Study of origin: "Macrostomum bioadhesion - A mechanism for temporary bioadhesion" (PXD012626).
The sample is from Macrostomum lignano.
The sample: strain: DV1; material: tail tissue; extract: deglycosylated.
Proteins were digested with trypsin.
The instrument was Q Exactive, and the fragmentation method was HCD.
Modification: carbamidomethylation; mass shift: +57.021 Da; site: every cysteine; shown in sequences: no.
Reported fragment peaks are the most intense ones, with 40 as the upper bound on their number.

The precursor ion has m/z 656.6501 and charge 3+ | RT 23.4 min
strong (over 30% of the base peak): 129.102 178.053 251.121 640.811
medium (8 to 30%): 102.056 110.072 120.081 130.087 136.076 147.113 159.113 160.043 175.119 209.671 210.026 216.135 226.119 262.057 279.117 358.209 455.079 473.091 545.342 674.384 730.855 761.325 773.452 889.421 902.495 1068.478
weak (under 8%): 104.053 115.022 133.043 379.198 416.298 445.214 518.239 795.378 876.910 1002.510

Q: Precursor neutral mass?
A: 1966.928 Da, which is the difference m/z − 1.00728 multiplied by 3.

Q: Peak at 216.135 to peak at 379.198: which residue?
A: The peaks are 163.063 apart, matching tyrosine (Y) with residue mass 163.063.

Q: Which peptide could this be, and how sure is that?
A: SKYESGGGGGGEEVEELKR
P(correct): 0.99

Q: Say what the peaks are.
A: 102.056 [immonium E] | 136.076 [immonium Y] | 175.119 [y1] | 216.135 [b2] | 379.198 [b3] | 416.298 [y3] | 545.342 [y4] | 674.384 [y5] | 730.855 [y15++] | 773.452 [y6] | 795.378 [y16++] | 876.910 [y17++] | 902.495 [y7]

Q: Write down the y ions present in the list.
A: y1, y3, y4, y5, y6, y7, y15, y16 and y17.

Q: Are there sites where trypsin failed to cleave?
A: 2, after K2 and K18.

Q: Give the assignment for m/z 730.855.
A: The peak at m/z 730.855 comes from y15++, that is, the last 15 residues (SGGGGGGEEVEELKR), charge 2+.

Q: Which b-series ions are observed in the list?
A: b2 and b3.